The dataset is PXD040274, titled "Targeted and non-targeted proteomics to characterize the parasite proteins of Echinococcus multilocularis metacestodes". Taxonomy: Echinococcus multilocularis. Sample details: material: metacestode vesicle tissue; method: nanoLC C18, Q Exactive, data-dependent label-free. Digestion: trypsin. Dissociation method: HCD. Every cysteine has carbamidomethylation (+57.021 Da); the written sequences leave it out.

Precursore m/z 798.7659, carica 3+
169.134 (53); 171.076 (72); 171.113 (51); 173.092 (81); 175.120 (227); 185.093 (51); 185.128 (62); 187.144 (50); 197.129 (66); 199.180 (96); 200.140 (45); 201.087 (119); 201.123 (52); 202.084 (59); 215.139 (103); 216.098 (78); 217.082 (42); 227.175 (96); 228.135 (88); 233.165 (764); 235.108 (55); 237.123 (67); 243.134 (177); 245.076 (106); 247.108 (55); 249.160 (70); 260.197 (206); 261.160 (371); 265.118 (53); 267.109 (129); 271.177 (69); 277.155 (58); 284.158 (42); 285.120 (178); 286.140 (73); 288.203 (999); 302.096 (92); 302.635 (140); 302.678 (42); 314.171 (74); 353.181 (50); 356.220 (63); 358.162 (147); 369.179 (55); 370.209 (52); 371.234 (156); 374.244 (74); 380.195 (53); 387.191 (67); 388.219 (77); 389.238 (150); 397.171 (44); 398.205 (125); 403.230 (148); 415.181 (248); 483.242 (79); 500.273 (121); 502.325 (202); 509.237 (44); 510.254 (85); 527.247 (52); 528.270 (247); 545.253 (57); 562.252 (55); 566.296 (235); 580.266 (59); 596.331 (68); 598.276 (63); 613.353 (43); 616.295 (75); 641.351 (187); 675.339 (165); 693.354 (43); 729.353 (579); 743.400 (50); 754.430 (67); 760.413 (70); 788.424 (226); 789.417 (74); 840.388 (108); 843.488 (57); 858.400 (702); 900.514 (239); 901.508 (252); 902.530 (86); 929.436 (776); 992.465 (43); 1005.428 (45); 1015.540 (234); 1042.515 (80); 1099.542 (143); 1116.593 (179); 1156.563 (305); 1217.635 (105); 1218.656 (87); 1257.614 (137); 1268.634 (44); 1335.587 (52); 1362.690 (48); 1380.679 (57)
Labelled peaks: 260.197: y2, 389.238: y3, 502.325: y4, 843.488: y7, 900.514: y8, 1015.540: y9, 1116.593: y10, 1217.635: y11, 1380.679: y12, 261.160: b2, 374.244: b3, 675.339: b6, 788.424: b7, 901.508: b8, 371.234: y3-H2O, 356.220: y6-H2O++, 1099.542: y10-NH3, 1362.690: y12-H2O, 233.165: a2, 286.140: internal LGD, 302.096: internal GDE, 358.162: internal DEI, 415.181: internal LGDE
Call: FILGDEIILYTTDGNNIIELK (confidence 99%)
Molecular formula: C110H176N24O35; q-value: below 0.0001; Protein: Beta-galactosidase (EmuJ_000741700, A0A068Y5S4); Species: Echinococcus multilocularis; Neutral mass: 2393.276 Da; Order taken from the database: F1-I2, G4-E6, N15-I17, L20-K21